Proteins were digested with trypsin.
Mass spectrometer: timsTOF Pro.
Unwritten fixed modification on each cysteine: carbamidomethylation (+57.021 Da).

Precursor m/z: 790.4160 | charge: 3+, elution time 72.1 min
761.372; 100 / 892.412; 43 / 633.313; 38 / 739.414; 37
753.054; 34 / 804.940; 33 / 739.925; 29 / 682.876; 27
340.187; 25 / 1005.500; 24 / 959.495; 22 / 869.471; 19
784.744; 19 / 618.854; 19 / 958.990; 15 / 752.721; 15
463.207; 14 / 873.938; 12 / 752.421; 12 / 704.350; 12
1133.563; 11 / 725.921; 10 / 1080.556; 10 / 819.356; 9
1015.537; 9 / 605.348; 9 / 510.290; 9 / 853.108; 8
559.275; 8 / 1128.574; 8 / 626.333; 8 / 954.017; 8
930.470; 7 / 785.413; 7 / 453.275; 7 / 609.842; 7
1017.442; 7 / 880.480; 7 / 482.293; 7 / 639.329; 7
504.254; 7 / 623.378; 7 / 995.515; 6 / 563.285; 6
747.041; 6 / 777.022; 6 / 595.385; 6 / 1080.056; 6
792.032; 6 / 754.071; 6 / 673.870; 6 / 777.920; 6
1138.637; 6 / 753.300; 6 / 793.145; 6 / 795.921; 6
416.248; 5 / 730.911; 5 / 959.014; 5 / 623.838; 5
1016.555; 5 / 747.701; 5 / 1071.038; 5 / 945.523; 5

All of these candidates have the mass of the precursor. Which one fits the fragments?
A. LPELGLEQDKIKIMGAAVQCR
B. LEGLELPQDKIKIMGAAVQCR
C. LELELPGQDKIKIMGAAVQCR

A, namely LPELGLEQDKIKIMGAAVQCR. Matches (b and y ions) = 21 for A, 13 for B and 13 for C.

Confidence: fairly confident, 90%
Marked peaks: 463.21 y3 | 633.31 y5 | 704.35 y6 | 761.37 y7 | 892.41 y8 | 1005.50 y9 | 623.84 y11(2+) | 873.94 y15(2+) | 959.01 y17(2+) | 1015.54 y18(2+) | 1080.06 y19(2+) | 1128.57 y20(2+) | 340.19 b3 | 453.28 b4 | 510.29 b5 | 623.38 b6 | 752.42 b7 | 880.48 b8 | 995.52 b9 | 618.85 b11(2+) | 804.94 b14(2+) | 609.84 b11-H2O(2+) | 730.91 b13-NH3(2+) | 945.52 b18-NH3(2+) | 595.39 a6 | 784.74 p-NH3(3+) | 1080.56 y19(2+) isotope